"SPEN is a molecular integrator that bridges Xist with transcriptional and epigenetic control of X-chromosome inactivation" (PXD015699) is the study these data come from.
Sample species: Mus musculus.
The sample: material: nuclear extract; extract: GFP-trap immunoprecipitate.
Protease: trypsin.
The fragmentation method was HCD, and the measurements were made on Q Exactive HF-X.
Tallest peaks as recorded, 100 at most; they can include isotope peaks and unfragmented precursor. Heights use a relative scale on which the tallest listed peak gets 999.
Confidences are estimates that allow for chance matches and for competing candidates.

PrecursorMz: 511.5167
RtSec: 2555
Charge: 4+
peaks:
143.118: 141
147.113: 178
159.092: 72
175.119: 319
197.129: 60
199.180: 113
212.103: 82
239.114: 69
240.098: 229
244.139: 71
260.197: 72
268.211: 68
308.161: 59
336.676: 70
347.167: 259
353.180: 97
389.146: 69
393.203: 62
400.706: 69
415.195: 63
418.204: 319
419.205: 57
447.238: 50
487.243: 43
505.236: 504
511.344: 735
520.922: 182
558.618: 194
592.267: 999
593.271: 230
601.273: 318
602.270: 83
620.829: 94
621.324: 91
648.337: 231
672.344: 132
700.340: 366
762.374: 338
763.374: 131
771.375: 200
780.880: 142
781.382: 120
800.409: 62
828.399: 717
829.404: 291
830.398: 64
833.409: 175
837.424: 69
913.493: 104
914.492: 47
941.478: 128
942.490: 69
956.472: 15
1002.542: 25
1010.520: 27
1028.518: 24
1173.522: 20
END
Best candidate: QQLLTERQNFHMEQLK [0.99]
Modifications: none; Formula: C88H143N27O27S; Calculated monoisotopic mass: 2042.0367 Da; Error: +0.5 ppm; Share of listed intensity explained: 27%; Bond coverage: 8 of 15; Source protein: SWI/SNF complex subunit SMARCC1 (Smarcc1, P97496); Residues the ladder does not order: Q1-L3, E6-F10, M12-E13
Peak assignments: 828.399 b13^2+ | 648.337 y5 | 240.098 b2-NH3 | 558.618 y13^3+ | 520.922 y12^3+ | 147.113 y1 | 780.880 y12^2+ | 781.382 y12^2+ iso1 | 353.180 b3-NH3 | 620.829 b10-H2O^2+ | 260.197 y2 | 389.146 internal MEQ | 239.114 b2-H2O | 837.424 y13^2+ | 393.203 y6^2+ | 487.243 y11^3+